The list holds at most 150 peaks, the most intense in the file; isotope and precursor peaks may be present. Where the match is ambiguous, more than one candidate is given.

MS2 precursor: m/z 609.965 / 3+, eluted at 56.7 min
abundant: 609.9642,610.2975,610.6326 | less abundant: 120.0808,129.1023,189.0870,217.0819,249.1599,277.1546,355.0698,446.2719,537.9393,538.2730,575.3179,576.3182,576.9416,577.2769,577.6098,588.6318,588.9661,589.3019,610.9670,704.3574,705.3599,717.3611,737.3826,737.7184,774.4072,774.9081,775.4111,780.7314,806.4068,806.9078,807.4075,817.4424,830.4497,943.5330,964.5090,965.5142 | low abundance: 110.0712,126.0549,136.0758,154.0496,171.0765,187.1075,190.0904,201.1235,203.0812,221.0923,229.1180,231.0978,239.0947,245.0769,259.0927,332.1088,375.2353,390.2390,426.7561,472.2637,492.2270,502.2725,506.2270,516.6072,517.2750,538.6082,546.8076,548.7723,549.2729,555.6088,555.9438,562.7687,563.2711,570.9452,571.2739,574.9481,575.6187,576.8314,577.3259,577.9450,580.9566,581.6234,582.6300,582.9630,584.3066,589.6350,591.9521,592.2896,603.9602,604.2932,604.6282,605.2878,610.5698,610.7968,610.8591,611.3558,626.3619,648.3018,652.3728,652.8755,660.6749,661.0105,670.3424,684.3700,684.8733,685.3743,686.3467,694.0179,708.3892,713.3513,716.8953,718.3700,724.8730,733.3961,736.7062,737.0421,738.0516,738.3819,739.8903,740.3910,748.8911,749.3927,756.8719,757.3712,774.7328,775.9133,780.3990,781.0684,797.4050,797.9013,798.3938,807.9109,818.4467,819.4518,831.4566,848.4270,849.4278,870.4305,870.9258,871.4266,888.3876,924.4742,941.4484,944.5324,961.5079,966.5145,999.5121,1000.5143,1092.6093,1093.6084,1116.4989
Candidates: {"SEDEM[+15.9949]KKFLEEATRV": 0.99}
Mods: oxidation on M5
Elemental formula: C77H126N20O29S
Theoretical neutral mass: 1826.8720 Da
Share of listed intensity explained: 64%
Bonds covered: 11 of 14
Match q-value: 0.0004
From protein: Carbamoyl-phosphate synthase [ammonia], mitochondrial (CPS1, P31327)
Location: 1144-1158
Taxon: Homo sapiens
Measured neutral mass: 1826.873 Da
Fragment ions: 375.24 (y3) | 446.27 (y4) | 575.32 (y5) | 704.36 (y6) | 817.44 (y7) | 964.51 (y8) | 1092.61 (y9) | 546.81 (y9^2) | 684.37 (y11^2) | 748.89 (y12^2) | 806.41 (y13^2) | 537.94 (y13^3) | 580.96 (y14^3) | 217.08 (b2) | 332.11 (b3) | 506.23 (b8^2) | 562.77 (b9^2) | 686.35 (y6-H2O) | 652.37 (y11-CH4SO^2) | 716.90 (y12-CH4SO^2) | 739.89 (y12-H2O^2) | 774.41 (y13-CH4SO^2) | 797.41 (y13-H2O^2) | 189.09 (a2) | 588.63 (parent-CH4SO^3) | 603.96 (parent-H2O^3) | 609.96 (parent^3) | 120.08 (immonium F) | 190.09 (a2 13C) | 538.27 (y13^3 13C) | 538.61 (y13^3 13C2) | 563.27 (b9^2 13C) | 576.32 (y5 13C) | 588.97 (parent-CH4SO^3 13C) | 589.30 (parent-CH4SO^3 13C2) | 589.64 (parent-CH4SO^3 13C3) | 604.29 (parent-H2O^3 13C) | 604.63 (parent-H2O^3 13C2) | 610.30 (parent^3 13C) | 610.63 (parent^3 13C2) | 610.97 (parent^3 13C3) | 652.88 (y11-CH4SO^2 13C) | 684.87 (y11^2 13C) | 685.37 (y11^2 13C2) | 705.36 (y6 13C) | 740.39 (y12-H2O^2 13C) | 749.39 (y12^2 13C) | 774.91 (y13-CH4SO^2 13C) | 775.41 (y13-CH4SO^2 13C2) | 775.91 (y13-CH4SO^2 13C3) | 797.90 (y13-H2O^2 13C) | 806.91 (y13^2 13C) | 807.41 (y13^2 13C2) | 807.91 (y13^2 13C3) | 818.45 (y7 13C) | 819.45 (y7 13C2) | 965.51 (y8 13C) | 966.51 (y8 13C2) | 1093.61 (y9 13C)

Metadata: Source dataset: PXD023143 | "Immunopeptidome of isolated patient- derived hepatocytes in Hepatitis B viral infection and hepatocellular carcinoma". The biological source of the sample is Homo sapiens. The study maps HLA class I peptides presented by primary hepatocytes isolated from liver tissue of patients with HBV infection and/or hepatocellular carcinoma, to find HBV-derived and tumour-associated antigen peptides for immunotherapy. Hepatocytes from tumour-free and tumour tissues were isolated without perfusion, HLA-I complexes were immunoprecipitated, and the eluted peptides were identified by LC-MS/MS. The sample: extract: HLA-I bound peptides (immunoprecipitation). No protease was added before measurement. Precursors were fragmented using HCD; instrument: Orbitrap Fusion Lumos.